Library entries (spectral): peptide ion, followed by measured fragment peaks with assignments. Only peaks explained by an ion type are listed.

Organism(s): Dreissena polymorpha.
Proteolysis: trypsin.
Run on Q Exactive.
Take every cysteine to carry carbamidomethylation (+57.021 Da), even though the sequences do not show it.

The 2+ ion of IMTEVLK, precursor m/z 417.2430
72.0814	13	immonium V
84.0447	4	immonium E-H2O
84.0812	10	immonium K-NH3
86.0969	100	immonium L/I
102.0552	2	immonium E
104.0535	4	immonium M
129.1022	15	y1-H2O
130.0863	5	y1-NH3
147.1129	11	y1
185.1647	2	internal VL-CO
213.1588	1	internal VL
217.1366	22	a2
231.0975	10	internal TE
242.1852	1	y2-H2O
245.1303	3	b2
260.1963	12	y2
330.1655	12	internal TEV
344.1268	4	internal MTE-H2O
359.2642	5	y3
362.1376	5	internal MTE
461.2069	4	internal MTEV
589.3552	14	y5
702.3807	2	y6-H2O
720.3924	5	y6
Chance of being right: 98%

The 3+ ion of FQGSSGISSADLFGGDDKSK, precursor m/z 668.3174
147.1131	48	y1
234.1454	22	y2
240.1343	17	internal SGI-H2O
258.1465	14	internal SGI
259.1089	28	b2-NH3
276.1331	41	b2
289.1168	12	internal GSSG
333.1553	14	b3
361.1377	22	internal SSAD
362.2403	19	y3
477.2662	26	y4
649.3228	24	y6
663.8130	8	y13²⁺
706.3387	100	y7
853.4048	81	y8
855.4058	8	y18-H2O²⁺
864.4131	18	y18²⁺
966.4843	25	y9
1037.4589	14	b11
1081.5248	35	y10
1152.5498	18	y11
1239.5814	35	y12
1326.6200	66	y13
Chance of being right: 99%